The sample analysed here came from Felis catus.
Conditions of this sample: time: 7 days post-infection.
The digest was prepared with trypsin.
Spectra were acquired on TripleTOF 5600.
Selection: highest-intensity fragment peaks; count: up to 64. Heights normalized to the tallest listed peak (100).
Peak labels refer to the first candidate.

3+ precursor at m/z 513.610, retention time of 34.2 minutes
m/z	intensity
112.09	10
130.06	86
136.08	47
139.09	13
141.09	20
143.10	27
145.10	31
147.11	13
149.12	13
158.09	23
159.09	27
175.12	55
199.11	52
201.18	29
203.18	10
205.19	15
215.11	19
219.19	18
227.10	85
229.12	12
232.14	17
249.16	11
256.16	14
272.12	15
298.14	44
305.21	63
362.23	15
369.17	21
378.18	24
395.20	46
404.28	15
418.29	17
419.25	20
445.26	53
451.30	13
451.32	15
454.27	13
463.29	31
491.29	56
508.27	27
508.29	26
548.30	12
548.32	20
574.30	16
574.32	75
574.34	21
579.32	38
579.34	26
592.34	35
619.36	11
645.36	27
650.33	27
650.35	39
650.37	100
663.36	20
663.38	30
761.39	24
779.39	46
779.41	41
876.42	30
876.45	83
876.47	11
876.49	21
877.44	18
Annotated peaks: [(175.12, "y1+"), (232.14, "y2+"), (395.20, "y3+"), (508.29, "y4+"), (579.32, "y5+"), (650.37, "y6+"), (779.41, "y7+"), (876.45, "y8+"), (491.29, "b1+"), (592.34, "b2+"), (663.38, "b3+"), (158.09, "y1-NH3+"), (215.11, "y2-NH3+"), (378.18, "y3-NH3+"), (761.39, "y7-H2O+"), (574.32, "b2-H2O+"), (645.36, "b3-H2O+"), (463.29, "a1+"), (199.11, "internal-PE-CO"), (227.10, "internal-PE"), (256.16, "internal-AAL"), (272.12, "internal-EAA"), (298.14, "internal-APE"), (112.09, "immonium R-NH3"), (136.08, "immonium Y"), (159.09, "immonium W"), (305.21, "whole tag")]
Ranking:
* [+304.2054]-WTAPEAALYGR, very strong
Elemental formula: C64[13C]7H107N18[15N]O19
Matched intensity: 57%
Bond coverage: 10 of 10
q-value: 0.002
Observed mass: 1537.808 Da
Stretches of unproven order: none